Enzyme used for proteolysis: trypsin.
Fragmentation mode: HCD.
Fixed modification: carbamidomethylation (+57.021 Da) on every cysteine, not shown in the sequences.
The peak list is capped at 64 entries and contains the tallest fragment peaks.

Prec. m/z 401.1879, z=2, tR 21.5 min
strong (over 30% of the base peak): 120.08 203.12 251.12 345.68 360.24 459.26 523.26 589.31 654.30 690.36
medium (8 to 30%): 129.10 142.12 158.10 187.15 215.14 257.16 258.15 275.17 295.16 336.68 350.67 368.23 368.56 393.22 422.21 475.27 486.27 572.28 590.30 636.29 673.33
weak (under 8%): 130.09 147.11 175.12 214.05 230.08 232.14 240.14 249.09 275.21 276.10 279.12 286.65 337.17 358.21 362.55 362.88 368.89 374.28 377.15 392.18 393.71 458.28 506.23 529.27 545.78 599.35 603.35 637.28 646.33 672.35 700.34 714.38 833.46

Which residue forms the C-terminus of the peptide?
That is lysine (K).

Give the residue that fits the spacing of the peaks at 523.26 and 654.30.
The peaks are 131.04 apart, matching methionine (M) with residue mass 131.04.

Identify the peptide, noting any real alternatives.
FMTM[+15.9949]QK
Confidence in the match: 99%

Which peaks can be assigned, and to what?
120.08 (immonium F); 129.10 (y1-H2O); 130.09 (y1-NH3); 147.11 (y1); 251.12 (a2); 257.16 (y2-H2O); 258.15 (y2-NH3); 275.17 (y2); 279.12 (b2); 358.21 (y3-CH4SO); 377.15 (internal-TM[+15.9949]Q); 392.18 (prec-H2O(2+)); 422.21 (y3); 459.26 (y4-CH4SO); 506.23 (y4-NH3); 523.26 (y4); 590.30 (y5-CH4SO); 636.29 (y5-H2O); 654.30 (y5)

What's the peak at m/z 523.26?
The ion y4 gives the peak at m/z 523.26; it corresponds to the last 4 residues (TMQK), charge 1+.

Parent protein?
Ras and Rab interactor 2 (RIN2, Q8WYP3), residues 658 to 663.

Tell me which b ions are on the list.
b2.

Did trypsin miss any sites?
None.